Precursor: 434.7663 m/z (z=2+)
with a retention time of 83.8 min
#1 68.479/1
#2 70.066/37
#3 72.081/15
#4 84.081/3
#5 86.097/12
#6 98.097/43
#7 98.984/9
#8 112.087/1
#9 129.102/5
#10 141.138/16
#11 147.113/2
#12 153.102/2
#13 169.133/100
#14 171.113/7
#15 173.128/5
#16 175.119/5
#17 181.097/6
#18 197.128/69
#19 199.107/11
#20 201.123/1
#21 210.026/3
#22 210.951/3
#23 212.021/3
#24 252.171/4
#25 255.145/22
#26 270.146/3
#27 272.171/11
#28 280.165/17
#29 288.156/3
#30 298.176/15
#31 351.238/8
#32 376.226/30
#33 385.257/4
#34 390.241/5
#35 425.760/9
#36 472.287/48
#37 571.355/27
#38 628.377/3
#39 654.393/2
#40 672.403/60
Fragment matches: y1 at 147.113, y6 at 571.355, b2 at 201.123, b3 at 298.176, y1-H2O at 129.102, y8-H2O^2 at 376.226, b3-H2O at 280.165, a2 at 173.128, precursor-H2O^2 at 425.760, imm(P) at 70.066, imm(V) at 72.081, imm(K-NH3) at 84.081
Ranked matches:
  VTPGAAKPK | probable, 85%
  something unlisted | unlikely, 15%
Modified residues: none; Molecular formula: C39H69N11O11; Precursor mass error: +0.3 ppm; Intensity explained: 26%; Organism: Drosophila melanogaster; Neutral mass: 867.518 Da

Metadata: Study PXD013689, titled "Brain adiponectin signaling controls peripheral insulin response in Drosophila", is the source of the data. The sample analysed here came from Drosophila melanogaster. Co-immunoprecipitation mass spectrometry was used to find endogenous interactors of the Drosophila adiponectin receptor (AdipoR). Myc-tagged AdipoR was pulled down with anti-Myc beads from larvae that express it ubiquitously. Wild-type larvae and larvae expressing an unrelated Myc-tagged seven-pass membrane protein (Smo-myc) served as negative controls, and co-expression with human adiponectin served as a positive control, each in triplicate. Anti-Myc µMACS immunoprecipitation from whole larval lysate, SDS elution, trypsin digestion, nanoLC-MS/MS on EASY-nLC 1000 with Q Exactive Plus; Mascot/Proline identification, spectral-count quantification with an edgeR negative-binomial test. Experimental condition: material: whole larvae lysate; extract: anti-Myc immunoprecipitation. The protein sample was treated with trypsin for digestion.